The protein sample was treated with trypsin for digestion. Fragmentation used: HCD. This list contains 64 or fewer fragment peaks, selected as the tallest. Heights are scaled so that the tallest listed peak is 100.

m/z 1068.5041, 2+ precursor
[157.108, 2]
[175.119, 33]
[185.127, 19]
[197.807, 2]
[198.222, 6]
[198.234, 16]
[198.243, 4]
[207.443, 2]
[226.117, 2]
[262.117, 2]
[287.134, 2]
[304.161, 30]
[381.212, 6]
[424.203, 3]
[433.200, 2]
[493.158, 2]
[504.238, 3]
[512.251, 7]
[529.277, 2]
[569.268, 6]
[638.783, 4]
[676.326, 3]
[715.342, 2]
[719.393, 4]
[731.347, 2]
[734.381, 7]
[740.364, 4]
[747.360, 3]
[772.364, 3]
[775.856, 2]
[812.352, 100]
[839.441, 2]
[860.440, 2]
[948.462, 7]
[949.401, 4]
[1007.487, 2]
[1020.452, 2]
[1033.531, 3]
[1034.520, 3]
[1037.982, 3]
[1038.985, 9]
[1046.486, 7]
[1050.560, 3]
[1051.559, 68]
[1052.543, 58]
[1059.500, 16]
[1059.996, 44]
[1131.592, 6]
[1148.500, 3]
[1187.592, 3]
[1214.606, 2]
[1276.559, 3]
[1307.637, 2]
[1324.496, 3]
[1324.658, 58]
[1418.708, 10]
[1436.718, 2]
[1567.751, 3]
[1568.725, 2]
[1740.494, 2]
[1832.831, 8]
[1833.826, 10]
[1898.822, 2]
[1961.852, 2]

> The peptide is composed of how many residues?
19 amino acid residues.

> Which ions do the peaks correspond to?
175.119 (y1 +R), 304.161 (y2 +E), 433.200 (y3 +E), 504.238 (y4 +A), 676.326 (y6 +TA), 747.360 (y7 +A), 860.440 (y8 +L), 1187.592 (y11 +AQQ), 1324.658 (y12 +H), 1567.751 (y14 +QD), 948.462 (y17++ +ATR), 569.268 (b5), 812.352 (b7 +QD), 949.401 (b8 +H), 1020.452 (b9 +A), 1148.500 (b10 +Q), 1276.559 (b11 +Q), 638.783 (b11++), 1832.831 (b17), 1961.852 (b18 +E), 157.108 (y1-H2O), 287.134 (y2-NH3), 1307.637 (y12-NH3), 775.856 (y14-NH3++), 772.364 (b14-H2O++), 1059.500 (p-H2O++), 1059.996 (p-NH3++), 185.127 (LA internal), 1833.826 (b17 M+1)

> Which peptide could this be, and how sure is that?
[-17.0265]-QEATRQDHAQQLATAAEER (high)

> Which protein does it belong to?
Nuclear mitotic apparatus protein 1 (NUMA1, Q14980), residues 574 to 592.

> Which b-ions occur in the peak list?
b5, b7, b8, b9, b10, b11, b17 and b18.

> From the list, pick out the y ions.
y1, y2, y3, y4, y6, y7, y8, y11, y12, y14 and y17.